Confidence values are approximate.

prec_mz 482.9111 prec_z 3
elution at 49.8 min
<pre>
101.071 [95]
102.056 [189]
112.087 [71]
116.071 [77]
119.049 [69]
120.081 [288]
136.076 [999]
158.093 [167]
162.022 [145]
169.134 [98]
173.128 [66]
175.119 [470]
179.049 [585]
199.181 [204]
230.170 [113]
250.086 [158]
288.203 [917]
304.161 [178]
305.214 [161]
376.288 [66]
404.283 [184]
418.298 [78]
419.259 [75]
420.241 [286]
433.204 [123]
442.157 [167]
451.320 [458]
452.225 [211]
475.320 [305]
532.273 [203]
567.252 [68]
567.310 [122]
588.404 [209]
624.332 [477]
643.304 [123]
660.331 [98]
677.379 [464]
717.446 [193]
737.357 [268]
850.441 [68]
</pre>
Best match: [+304.2071]-DFGYQVEER (confidence 99%)
Modifications: a TMTpro tag on the N-terminus | Formula: C58[13C]7H96N14[15N]2O21 | Calculated mass: 1445.7111 Da | Error: +0.2 ppm | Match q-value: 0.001 | Order not fixed by the main ion series: none
Annotated peaks:
<pre>
101.071 [95] [immonium Q]
102.056 [189] [immonium E]
112.087 [71] [immonium R-NH3]
116.071 [77] [?]
119.049 [69] [?]
120.081 [288] [immonium F]
136.076 [999] [immonium Y]
158.093 [167] [y1-NH3]
162.022 [145] [?]
169.134 [98] [?]
173.128 [66] [?]
175.119 [470] [y1]
179.049 [585] [?]
199.181 [204] [?]
230.170 [113] [?]
250.086 [158] [?]
288.203 [917] [?]
304.161 [178] [y2]
305.214 [161] [intact tag]
376.288 [66] [?]
404.283 [184] [?]
418.298 [78] [?]
419.259 [75] [?]
420.241 [286] [b1]
433.204 [123] [y3]
442.157 [167] [?]
451.320 [458] [?]
452.225 [211] [?]
475.320 [305] [?]
532.273 [203] [y4]
567.252 [68] [?]
567.310 [122] [b2]
588.404 [209] [?]
624.332 [477] [b3]
643.304 [123] [y5-NH3]
660.331 [98] [y5]
677.379 [464] [?]
717.446 [193] [?]
737.357 [268] [?]
850.441 [68] [?]
</pre>

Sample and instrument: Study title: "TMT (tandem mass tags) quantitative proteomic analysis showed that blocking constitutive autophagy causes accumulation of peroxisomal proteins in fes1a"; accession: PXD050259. This one is from Arabidopsis thaliana. Sample conditions: material: seedlings; medium: MS solid medium. Digest: trypsin. Acquired on Q Exactive HF with HCD.